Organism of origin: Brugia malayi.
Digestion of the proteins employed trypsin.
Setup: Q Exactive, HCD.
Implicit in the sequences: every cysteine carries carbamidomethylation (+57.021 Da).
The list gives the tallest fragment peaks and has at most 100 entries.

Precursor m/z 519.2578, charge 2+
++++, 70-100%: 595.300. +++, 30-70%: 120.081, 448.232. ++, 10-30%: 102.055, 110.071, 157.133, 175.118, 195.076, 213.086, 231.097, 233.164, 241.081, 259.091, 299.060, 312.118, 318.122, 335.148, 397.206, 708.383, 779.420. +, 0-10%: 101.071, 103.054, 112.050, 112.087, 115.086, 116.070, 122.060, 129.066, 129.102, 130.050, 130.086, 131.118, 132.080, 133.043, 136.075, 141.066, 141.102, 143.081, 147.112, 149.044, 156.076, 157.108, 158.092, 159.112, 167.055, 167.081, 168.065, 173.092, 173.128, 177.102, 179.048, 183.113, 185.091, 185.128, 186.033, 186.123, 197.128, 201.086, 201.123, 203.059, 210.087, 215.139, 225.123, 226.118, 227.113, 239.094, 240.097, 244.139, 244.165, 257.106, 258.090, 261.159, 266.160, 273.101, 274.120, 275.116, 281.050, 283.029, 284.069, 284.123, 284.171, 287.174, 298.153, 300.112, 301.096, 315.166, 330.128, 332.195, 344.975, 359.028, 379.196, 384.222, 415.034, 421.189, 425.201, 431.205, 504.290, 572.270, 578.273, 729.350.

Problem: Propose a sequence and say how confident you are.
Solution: EEAIFICR, firm, 99%

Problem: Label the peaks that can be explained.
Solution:
102.055 a1
112.087 immonium R-NH3
120.081 immonium F
133.043 immonium C(cam)
157.108 y1-H2O
157.133 int AI-CO
158.092 y1-NH3
173.092 int EA-CO
175.118 y1
185.128 int AI
201.086 int EA
231.097 a2
233.164 int IF-CO
241.081 b2-H2O
259.091 b2
261.159 int IF
274.120 int IC
298.153 y4 2+
312.118 b3-H2O
318.122 y2-NH3
330.128 b3
332.195 int AIF
335.148 y2
421.189 int FIC
425.201 b4-H2O
431.205 y3-NH3
448.232 y3
572.270 b5-H2O
578.273 y4-NH3
595.300 y4
708.383 y5
779.420 y6

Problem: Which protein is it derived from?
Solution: BMA-NID-1, isoform d (bma-nid-1, A0A0J9XW05), residues 1316 to 1323.

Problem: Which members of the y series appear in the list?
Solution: y1, y2, y3, y4, y5 and y6.